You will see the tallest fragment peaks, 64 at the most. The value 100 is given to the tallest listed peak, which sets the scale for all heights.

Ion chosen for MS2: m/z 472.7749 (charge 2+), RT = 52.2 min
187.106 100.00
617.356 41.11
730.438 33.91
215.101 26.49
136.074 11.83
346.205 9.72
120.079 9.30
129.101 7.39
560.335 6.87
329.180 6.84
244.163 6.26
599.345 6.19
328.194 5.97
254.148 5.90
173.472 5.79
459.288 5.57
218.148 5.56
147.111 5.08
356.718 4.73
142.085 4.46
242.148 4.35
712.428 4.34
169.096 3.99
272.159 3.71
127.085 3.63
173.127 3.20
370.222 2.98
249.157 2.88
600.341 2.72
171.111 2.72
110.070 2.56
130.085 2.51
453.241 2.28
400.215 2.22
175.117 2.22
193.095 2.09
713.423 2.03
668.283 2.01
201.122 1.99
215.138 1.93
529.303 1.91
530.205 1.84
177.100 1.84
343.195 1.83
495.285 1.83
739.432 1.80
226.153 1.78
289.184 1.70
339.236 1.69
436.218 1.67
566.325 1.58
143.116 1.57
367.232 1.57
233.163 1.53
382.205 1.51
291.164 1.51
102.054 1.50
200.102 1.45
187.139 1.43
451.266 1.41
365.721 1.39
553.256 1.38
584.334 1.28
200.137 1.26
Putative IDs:
- DVLGTIQAK - 99%
Modifications: none
Chemical formula: C41H73N11O14
Calculated monoisotopic mass: 943.5338 Da
Precursor mass error: +1.5 ppm
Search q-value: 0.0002
Precursor neutral mass: 943.535 Da
Labelled peaks:
y1-H2O: 129.101
y1-NH3: 130.085
int(LG-CO): 143.116
y1: 147.111
int(LG): 171.111
a2: 187.106
int(QA): 200.102
y2-H2O: 200.137
y2-NH3: 201.122
b2: 215.101
int(TI): 215.138
y2: 218.148
int(IQ): 242.148
y5-NH3^2+: 272.159
y3-H2O: 328.194
y3-NH3: 329.180
int(TIQ): 343.195
y3: 346.205
y7-H2O^2+: 356.718
y7^2+: 365.721
int(GTIQ): 400.215
y4: 459.288
y5: 560.335
y6: 617.356
y7-H2O: 712.428
y7: 730.438

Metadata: The biological material was derived from Labeo rohita. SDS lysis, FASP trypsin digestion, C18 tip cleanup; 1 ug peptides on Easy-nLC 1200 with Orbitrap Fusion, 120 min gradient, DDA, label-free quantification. Sample details: material: intestine tissue; treatment: vehicle (PBS injection); time: 48 hours post infection. Protease used: trypsin. Data were collected with HCD fragmentation on Orbitrap Fusion.